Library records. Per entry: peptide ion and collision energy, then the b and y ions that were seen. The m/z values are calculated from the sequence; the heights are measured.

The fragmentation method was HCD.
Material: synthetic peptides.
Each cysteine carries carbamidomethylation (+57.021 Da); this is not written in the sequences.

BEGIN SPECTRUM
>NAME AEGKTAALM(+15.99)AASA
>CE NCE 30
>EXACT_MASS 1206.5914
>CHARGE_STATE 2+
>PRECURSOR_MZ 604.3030
  m/z (Th)  rel. int. Annotation
--------------------------------
   177.087       0.44         y2
   201.087       0.22         b2
   248.124       0.07         y3
   258.108       0.03         b3
   319.161       0.03         y4
   371.708       0.08       b8^2
   386.203       0.03         b4
   445.226       1.00       b9^2
   466.197       0.05         y5
   480.745       0.54      b10^2
   487.251       0.04         b5
   516.263       0.09      b11^2
   558.288       0.11         b6
   559.779       0.11      b12^2
   629.325       0.13         b7
   742.409       0.28         b8
   889.445       0.18         b9
   960.482       0.13        b10
  1007.519       0.06        y11
  1031.519       0.12        b11
END SPECTRUM

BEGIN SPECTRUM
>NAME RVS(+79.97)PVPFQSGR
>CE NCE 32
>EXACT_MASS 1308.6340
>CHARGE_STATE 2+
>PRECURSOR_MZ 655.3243
  m/z (Th)  rel. int. Annotation
--------------------------------
   175.119       0.07         y1
   232.140       0.02         y2
   256.177       0.11         b2
   319.172       0.02         y3
   423.175       0.05         b3
   619.296       0.11         b5
   691.352       0.28         y6
   887.473       1.00         y8
   991.476       0.02         b8
END SPECTRUM

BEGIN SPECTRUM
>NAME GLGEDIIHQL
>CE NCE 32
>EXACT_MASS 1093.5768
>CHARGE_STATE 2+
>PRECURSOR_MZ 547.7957
  m/z (Th)  rel. int. Annotation
--------------------------------
   132.102       0.08         y1
   171.113       0.51         b2
   228.134       0.20         b3
   260.160       0.15         y2
   357.177       0.09         b4
   397.219       0.96         y3
   472.204       0.06         b5
   510.303       0.31         y4
   585.288       0.02         b6
   623.388       0.17         y5
   738.414       0.40         y6
   867.457       0.11         y7
   924.479       1.00         y8
END SPECTRUM

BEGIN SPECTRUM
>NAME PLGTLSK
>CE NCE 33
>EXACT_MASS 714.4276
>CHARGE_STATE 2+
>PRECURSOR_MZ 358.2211
  m/z (Th)  rel. int. Annotation
--------------------------------
   147.113       0.45         y1
   211.144       0.28         b2
   234.145       1.00         y2
   268.166       0.13         b3
   347.229       0.32         y3
   369.213       0.16         b4
   448.277       0.14         y4
   505.298       0.87         y5
   618.382       0.88         y6
END SPECTRUM

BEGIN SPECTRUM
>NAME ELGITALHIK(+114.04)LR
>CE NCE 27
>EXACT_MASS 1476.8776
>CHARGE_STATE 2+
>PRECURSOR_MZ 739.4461
  m/z (Th)  rel. int. Annotation
--------------------------------
   175.119       0.13         y1
   243.134       0.09         b2
   288.203       0.09         y2
   300.155       0.37         b3
   413.239       0.10         b4
   514.287       0.13         b5
   530.341       0.22         y3
   533.330       0.34       y8^2
   585.324       0.17         b6
   589.872       0.16       y9^2
   618.383       0.71      y10^2
   643.425       0.27         y4
   674.925       0.21      y11^2
   698.408       0.11         b7
   780.484       0.86         y5
   835.467       0.16         b8
   893.568       0.44         y6
   948.551       0.12         b9
   964.605       0.48         y7
  1065.653       1.00         y8
  1235.758       0.26        y10
  1303.773       0.06        b11
END SPECTRUM

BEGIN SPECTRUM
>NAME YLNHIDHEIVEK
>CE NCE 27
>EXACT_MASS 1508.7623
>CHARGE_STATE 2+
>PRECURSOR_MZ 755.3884
  m/z (Th)  rel. int. Annotation
--------------------------------
   147.113       0.35         y1
   276.155       0.52         y2
   277.155       0.20         b2
   375.224       0.45         y3
   391.198       0.11         b3
   447.217       0.03       b7^2
   488.308       0.20         y4
   511.738       0.60       b8^2
   528.257       0.27         b4
   560.293       0.32       y9^2
   568.280       0.52       b9^2
   617.315       1.00      y10^2
   617.814       0.86      b10^2
   641.341       0.31         b5
   673.857       0.25      y11^2
   682.336       0.51      b11^2
   754.409       0.34         y6
   756.367       0.31         b6
   869.436       0.49         y7
   893.426       0.10         b7
   982.520       0.41         y8
  1022.469       0.36         b8
  1119.579       0.24         y9
  1135.553       0.42         b9
  1233.622       0.19        y10
  1234.621       0.52        b10
  1363.664       0.23        b11
END SPECTRUM

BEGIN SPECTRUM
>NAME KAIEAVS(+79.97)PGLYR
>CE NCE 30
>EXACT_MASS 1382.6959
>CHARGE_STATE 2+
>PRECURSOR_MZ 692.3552
  m/z (Th)  rel. int. Annotation
--------------------------------
   175.119       0.10         y1
   200.139       0.15         b2
   313.223       0.21         b3
   338.182       0.13         y2
   442.266       0.13         b4
   451.266       0.04         y3
   508.288       0.03         y4
   513.303       0.16         b5
   592.789       0.03      y10^2
   605.341       1.00         y5
   612.372       0.19         b6
   772.339       0.23         y6
   779.370       0.02         b7
   871.407       0.13         y7
   942.444       0.27         y8
  1046.528       0.03        b10
  1071.487       0.18         y9
  1184.571       0.21        y10
  1209.592       0.02        b11
  1255.608       0.16        y11
END SPECTRUM

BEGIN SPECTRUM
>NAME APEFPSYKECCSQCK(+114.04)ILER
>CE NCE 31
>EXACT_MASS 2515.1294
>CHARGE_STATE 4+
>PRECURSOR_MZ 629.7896
  m/z (Th)  rel. int. Annotation
--------------------------------
   169.097       0.27         b2
   175.119       0.22         y1
   265.668       0.04       y4^2
   298.140       0.28         b3
   304.162       0.22         y2
   386.737       0.08       y5^2
   417.246       0.61         y3
   445.208       0.13         b4
   466.753       0.09       y6^2
   530.330       0.59         y4
   654.313       0.07       y9^2
   658.966       0.07      y14^3
   691.317       1.00      y15^3
   734.329       0.08      y10^2
   740.340       0.30      y16^3
   772.468       0.20         y5
   815.705       0.15      y18^3
   862.897       0.07      y12^2
   932.498       0.29         y6
   944.429       0.08      y13^2
   987.945       0.21      y14^2
  1036.472       0.49      y15^2
END SPECTRUM

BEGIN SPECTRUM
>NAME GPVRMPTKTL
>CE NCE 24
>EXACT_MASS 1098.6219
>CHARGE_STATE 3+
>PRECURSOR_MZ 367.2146
  m/z (Th)  rel. int. Annotation
--------------------------------
   132.102       0.29         y1
   155.081       0.16         b2
   205.629       0.15       b4^2
   233.150       0.50         y2
   254.150       0.03         b3
   271.149       0.12       b5^2
   280.176       0.09       y5^2
   319.676       0.03       b6^2
   361.245       0.03         y3
   410.251       0.21         b4
   423.747       0.17       y7^2
   434.247       0.03       b8^2
   462.292       0.07         y4
   473.281       1.00       y8^2
   484.771       0.07       b9^2
   521.807       0.10       y9^2
   541.292       0.07         b5
   559.345       0.30         y5
   690.385       0.01         y6
   739.392       0.02         b7
END SPECTRUM

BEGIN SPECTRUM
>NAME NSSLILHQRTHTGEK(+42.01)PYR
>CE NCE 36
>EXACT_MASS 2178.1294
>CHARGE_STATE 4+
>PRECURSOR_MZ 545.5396
  m/z (Th)  rel. int. Annotation
--------------------------------
   175.119       0.22         y1
   202.082       0.23         b2
   218.121       0.12       y3^2
   303.174       0.04       y4^2
   338.182       0.11         y2
   435.235       0.80         y3
   517.931       0.47      y12^3
   555.625       0.39      y13^3
   593.320       0.35      y14^3
   605.341       0.26         y4
   631.015       0.27      y15^3
   643.834       0.19      y10^2
   660.025       0.26      y16^3
   689.036       0.17      y17^3
   707.863       0.62      y11^2
   734.383       0.11         y5
   776.392       1.00      y12^2
   791.405       0.27         y6
   832.934       0.91      y13^2
   889.476       0.34      y14^2
   892.452       0.23         y7
   946.018       0.04      y15^2
  1029.511       0.03         y8
  1130.559       0.03         y9
END SPECTRUM

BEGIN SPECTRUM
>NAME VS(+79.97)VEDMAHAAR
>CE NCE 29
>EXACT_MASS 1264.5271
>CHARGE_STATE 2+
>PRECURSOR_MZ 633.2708
  m/z (Th)  rel. int. Annotation
--------------------------------
   175.119       0.27         y1
   246.156       0.18         y2
   317.193       0.32         y3
   328.668       0.09       y6^2
   386.182       0.18       y7^2
   450.703       0.22       y8^2
   454.252       0.62         y4
   500.237       0.17       y9^2
   525.289       0.78         y5
   656.330       0.52         y6
   771.357       0.87         y7
   900.399       1.00         y8
   999.468       0.13         y9
END SPECTRUM

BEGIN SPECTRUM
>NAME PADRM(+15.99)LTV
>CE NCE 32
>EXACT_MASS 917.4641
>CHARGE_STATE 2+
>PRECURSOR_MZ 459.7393
  m/z (Th)  rel. int. Annotation
--------------------------------
   118.086       0.42         y1
   169.097       0.35         b2
   219.134       0.60         y2
   220.616       0.07       b4^2
   284.124       0.11         b3
   294.134       0.64       b5^2
   350.676       0.76       b6^2
   401.200       0.53       b7^2
   440.225       0.16         b4
   587.261       0.31         b5
   635.354       0.13         y5
   700.345       0.55         b6
   750.381       0.47         y6
   801.392       0.24         b7
   821.419       1.00         y7
END SPECTRUM

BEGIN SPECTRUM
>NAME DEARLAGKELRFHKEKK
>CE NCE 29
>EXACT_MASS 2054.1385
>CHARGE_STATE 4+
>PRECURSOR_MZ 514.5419
  m/z (Th)  rel. int. Annotation
--------------------------------
   147.113       0.48         y1
   236.611       0.06       b4^2
   245.077       0.32         b2
   275.208       0.23         y2
   328.672       0.03       b6^2
   404.250       0.06         y3
   405.572       0.03       y9^3
   421.230       0.03       b8^2
   448.270       0.03      y10^3
   467.277       0.16      y11^3
   472.215       0.10         b4
   490.956       0.06      y12^3
   508.607       0.58      b13^3
   532.345       0.06         y4
   543.333       0.26       y8^2
   551.306       0.19      b14^3
   580.685       0.03      y14^3
   585.299       0.16         b5
   594.320       0.42      b15^3
   604.364       1.00      y15^3
   607.854       0.39       y9^2
   637.018       0.87      b16^3
   656.336       0.19         b6
   700.412       0.23      y11^2
   713.358       0.16         b7
   735.931       0.06      y12^2
   762.408       0.06      b13^2
   826.455       0.10      b14^2
   890.976       0.06      b15^2
END SPECTRUM